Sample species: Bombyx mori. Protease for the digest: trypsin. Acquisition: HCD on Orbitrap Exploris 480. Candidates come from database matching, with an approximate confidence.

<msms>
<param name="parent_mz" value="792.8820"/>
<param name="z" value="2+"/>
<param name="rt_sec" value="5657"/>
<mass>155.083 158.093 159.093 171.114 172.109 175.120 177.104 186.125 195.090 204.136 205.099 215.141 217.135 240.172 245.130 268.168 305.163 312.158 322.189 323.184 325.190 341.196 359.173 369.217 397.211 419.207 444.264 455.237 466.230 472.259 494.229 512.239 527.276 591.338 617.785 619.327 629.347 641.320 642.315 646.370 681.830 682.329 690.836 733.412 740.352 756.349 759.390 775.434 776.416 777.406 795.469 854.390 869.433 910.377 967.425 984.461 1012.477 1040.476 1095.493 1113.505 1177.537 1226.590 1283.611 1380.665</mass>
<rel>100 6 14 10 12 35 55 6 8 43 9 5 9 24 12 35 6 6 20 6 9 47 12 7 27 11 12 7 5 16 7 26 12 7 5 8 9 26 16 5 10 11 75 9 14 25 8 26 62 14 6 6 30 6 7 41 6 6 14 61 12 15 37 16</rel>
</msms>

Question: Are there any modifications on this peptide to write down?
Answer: Modifications to report: none.

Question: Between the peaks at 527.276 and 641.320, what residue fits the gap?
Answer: The spacing of 114.044 matches asparagine (N), whose residue mass is 114.043.

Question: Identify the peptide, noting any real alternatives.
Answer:
  GFPGIEDLDNWHGK (prob. 99%)

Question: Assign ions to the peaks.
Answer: internal PG (155.08); immonium W (159.09); internal GI (171.11); a2 (177.10); y2-H2O (186.13); internal HG (195.09); y2 (204.14); b2 (205.10); internal FP-CO (217.14); internal FP (245.13); internal PGI (268.17); y3-H2O (323.18); y3 (341.20); b4 (359.17); internal PGIE (397.21); a5 (444.26); b5 (472.26); internal PGIED (512.24); y4 (527.28); y5 (641.32); y11²⁺ (642.32); y12-H2O²⁺ (681.83); y12-NH3²⁺ (682.33); y12²⁺ (690.84); y6 (756.35); y7 (869.43); y8 (984.46); b10-H2O (1040.48); y9-H2O (1095.49); y9 (1113.51); y10 (1226.59); y11 (1283.61); y12 (1380.67)

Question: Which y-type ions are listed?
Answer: y2, y3, y4, y5, y6, y7, y8, y9, y10, y11 and y12.

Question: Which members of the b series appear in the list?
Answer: b2, b4 and b5.

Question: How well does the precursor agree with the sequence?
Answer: The mass error is +7.9 ppm, as the calculated m/z is 792.8757.